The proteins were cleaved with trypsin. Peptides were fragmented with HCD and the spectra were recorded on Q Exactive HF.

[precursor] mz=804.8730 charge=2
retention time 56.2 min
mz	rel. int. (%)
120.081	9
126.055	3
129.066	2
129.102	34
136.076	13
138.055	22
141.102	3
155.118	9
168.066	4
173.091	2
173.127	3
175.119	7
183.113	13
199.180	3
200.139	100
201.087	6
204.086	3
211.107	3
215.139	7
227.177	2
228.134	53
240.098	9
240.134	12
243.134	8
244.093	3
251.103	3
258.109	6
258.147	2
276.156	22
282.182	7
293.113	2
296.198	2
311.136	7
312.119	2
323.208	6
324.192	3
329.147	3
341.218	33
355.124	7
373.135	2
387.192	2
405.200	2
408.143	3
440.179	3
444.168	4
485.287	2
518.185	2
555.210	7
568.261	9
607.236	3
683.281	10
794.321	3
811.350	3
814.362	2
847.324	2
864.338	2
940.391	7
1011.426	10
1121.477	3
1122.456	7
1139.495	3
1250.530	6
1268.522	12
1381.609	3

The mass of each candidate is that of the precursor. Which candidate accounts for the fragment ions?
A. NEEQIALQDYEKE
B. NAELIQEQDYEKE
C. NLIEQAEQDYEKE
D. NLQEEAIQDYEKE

Choice C, NLIEQAEQDYEKE. The matched b and y ions number 7 for A, 6 for B, 12 for C and 7 for D.

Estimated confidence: almost certain
Ion assignments: 276.156 y2 | 405.200 y3 | 568.261 y4 | 683.281 y5 | 811.350 y6 | 940.391 y7 | 1011.426 y8 | 1139.495 y9 | 1268.522 y10 | 1381.609 y11 | 228.134 b2 | 341.218 b3 | 258.147 y2-18 | 387.192 y3-18 | 794.321 y6-17 | 1121.477 y9-18 | 1122.456 y9-17 | 1250.530 y10-18 | 211.107 b2-17 | 323.208 b3-18 | 324.192 b3-17 | 200.139 a2 | 173.091 int(AE-28) | 199.180 int(LI-28) | 201.087 int(AE) | 215.139 int(IE-28) | 227.177 int(LI) | 240.098 int(EQ-18) | 243.134 int(IE) | 244.093 int(QD) | 258.109 int(EQ) | 293.113 int(YE) | 311.136 int(EQA-18) | 329.147 int(EQA) | 355.124 int(EQD-18) | 373.135 int(EQD) | 408.143 int(DYE) | 136.076 imm Y